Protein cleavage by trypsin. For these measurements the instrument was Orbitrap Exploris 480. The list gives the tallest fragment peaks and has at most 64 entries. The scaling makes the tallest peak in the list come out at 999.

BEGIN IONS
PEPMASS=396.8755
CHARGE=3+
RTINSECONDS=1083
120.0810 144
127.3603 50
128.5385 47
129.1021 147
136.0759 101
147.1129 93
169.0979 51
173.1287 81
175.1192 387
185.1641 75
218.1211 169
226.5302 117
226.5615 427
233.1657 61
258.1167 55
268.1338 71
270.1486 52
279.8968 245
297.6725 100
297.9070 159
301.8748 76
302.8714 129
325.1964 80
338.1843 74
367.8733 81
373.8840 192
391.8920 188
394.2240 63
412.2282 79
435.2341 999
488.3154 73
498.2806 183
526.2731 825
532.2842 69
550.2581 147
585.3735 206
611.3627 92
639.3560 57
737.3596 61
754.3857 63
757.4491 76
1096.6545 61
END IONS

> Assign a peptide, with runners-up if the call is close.
  RPASNIDPYR - 99%

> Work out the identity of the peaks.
{"immonium Y": 136.0759, "internal PA": 169.0979, "y1+": 175.1192, "y3++": 218.1211, "b3+": 325.1964, "y2+": 338.1843, "b4-H2O+": 394.2240, "b4+": 412.2282, "y3+": 435.2341, "a5+": 498.2806, "b5+": 526.2731, "y4+": 550.2581, "a6+": 611.3627, "b6+": 639.3560, "b7-NH3+": 737.3596, "b7+": 754.3857}

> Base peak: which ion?
The ion y3+ gives the peak at m/z 435.2341; it corresponds to the last 3 residues (PYR), charge 1+.

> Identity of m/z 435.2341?
Identity of m/z 435.2341: y3+ - the last 3 residues (PYR), charge 1+.